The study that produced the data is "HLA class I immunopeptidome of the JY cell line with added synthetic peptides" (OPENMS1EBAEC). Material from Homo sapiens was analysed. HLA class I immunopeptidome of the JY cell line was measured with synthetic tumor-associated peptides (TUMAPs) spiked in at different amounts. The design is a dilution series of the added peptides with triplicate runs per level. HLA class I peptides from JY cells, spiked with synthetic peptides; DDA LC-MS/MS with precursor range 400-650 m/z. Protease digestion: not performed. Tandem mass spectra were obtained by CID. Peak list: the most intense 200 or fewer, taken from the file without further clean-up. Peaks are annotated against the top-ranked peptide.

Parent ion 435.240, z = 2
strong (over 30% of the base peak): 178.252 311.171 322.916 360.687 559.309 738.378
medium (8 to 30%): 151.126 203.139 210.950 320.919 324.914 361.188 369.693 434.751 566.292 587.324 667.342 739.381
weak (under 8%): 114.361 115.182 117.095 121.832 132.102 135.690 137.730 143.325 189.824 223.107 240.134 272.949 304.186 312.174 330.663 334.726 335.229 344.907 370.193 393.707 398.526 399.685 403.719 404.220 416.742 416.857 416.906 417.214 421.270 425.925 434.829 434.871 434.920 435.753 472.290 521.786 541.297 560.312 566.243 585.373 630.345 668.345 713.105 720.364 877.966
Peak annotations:
mz,ion
132.10,y1 +L
203.14,y2 +A
304.19,y3 +T
559.31,y6 +PSA
630.35,y7 +A
240.13,b3 +APA
311.17,b4 +A
566.29,b7 +PSA
667.34,b8 +T
738.38,b9 +A
541.30,y6-H2O
720.36,b9-H2O
312.17,b4+i
560.31,y6+i
668.35,b8+i
739.38,b9+i
Peptide: APAAPSATAL, 0.99
Modifications: none | Theoretical neutral mass: 868.4654 Da | Bond coverage: 5 of 9 | Measured neutral mass: 868.465 Da | Order taken from the database: A1-A3, P5-A7